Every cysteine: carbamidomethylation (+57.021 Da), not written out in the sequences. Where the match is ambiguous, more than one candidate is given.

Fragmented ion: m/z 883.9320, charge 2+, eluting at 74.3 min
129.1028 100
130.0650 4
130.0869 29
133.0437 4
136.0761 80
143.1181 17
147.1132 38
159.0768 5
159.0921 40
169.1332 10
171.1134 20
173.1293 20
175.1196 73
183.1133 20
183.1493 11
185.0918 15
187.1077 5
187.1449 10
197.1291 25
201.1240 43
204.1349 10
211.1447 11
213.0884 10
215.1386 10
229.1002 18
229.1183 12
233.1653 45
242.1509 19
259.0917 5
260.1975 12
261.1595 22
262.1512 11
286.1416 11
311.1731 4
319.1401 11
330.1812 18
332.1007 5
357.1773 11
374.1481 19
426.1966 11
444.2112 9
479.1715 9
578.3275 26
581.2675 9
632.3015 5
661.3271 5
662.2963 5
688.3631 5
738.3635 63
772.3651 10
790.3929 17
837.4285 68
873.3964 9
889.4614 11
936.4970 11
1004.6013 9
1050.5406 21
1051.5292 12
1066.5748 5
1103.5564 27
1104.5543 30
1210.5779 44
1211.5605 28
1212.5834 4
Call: AGLDSLCNVVCGNFLK - 0.99
Mods: only the fixed ones | Chemical formula: C75H123N21O24S2 | Calculated monoisotopic mass: 1765.8491 Da | Error: +0.2 ppm | Matched intensity: 40% | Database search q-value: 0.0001 | Organism: Arabidopsis thaliana | Neutral mass: 1765.849 Da | Order taken from the database: A1-L3, G12-F14
Matched peaks:
147.1132: y1+
260.1975: y2+
578.3275: y5+
738.3635: y6+
837.4285: y7+
936.4970: y8+
1050.5406: y9+
1210.5779: y10+
242.1509: b3+
357.1773: b4+
444.2112: b5+
129.1028: y1-H2O+
130.0869: y1-NH3+
426.1966: b5-H2O+
286.1416: int GLD
319.1401: int GNF
332.1007: int CGN
374.1481: int CNV
479.1715: int CGNF
133.0437: Imm-C(cam)

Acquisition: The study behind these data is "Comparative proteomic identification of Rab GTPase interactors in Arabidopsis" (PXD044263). Origin (species): Arabidopsis thaliana. Conditions of this sample: strain: Col-0; material: roots; treatment: naphthyl acetic acid; dose: 5 µM; time: 3 days after treatment (17 days growth); medium: 0.3x Murashige and Skoog, 1% sucrose, liquid; extract: anti-GFP co-immunoprecipitation of crosslinked microsomes. Protease for the digest: trypsin. The peptides were measured on Q Exactive.